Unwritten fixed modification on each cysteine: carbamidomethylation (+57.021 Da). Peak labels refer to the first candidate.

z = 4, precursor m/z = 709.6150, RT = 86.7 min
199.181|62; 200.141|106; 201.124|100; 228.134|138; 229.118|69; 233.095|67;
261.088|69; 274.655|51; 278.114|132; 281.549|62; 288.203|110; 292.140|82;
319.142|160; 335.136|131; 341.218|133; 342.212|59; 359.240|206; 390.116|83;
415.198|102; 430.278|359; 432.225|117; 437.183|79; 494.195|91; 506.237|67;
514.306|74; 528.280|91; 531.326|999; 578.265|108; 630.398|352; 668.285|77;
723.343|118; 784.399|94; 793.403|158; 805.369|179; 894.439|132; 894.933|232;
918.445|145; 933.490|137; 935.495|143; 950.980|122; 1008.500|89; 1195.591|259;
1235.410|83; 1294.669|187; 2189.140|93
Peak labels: y2+ +LR at 288.203, y3+ +A at 359.240, y4+ +A at 430.278, y5+ +T at 531.326, y6+ +V at 630.398, y9+ +SSE at 933.490, y11+ +DF at 1195.591, y12+ +V at 1294.669, y15++ +PGH at 793.403, y17++ +DS at 894.439, y18++ +I at 950.980, b2+ +YN at 278.114, b3+ +G at 335.136, b8+ at 935.495, y3-NH3+ at 342.212, y5-NH3+ at 514.306, y15-H2O++ at 784.399, b2-NH3+ at 261.088, b5-NH3+ at 578.265, int(IN-CO) at 200.141, int(VT) at 201.124, int(IN) at 228.134, int(ID) at 229.118, int(PGH) at 292.140, int(NGF) at 319.142, int(LIN) at 341.218, int(NGFL) at 432.225, int(PGHVD) at 506.237, y17++ M+1 at 894.933
First choice: YNGFLINLIDSPGHVDFSSEVTAALR - firm, 99%
PTMs: none | Molecular formula: C128H195N33O40 | Theoretical neutral mass: 2834.4239 Da | Precursor mass error: +2.5 ppm | Backbone bonds with an ion: 13 of 25 | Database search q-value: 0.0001 | Measured neutral mass: 2834.431 Da

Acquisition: Protein digestion was performed with trypsin. Dissociation method: HCD.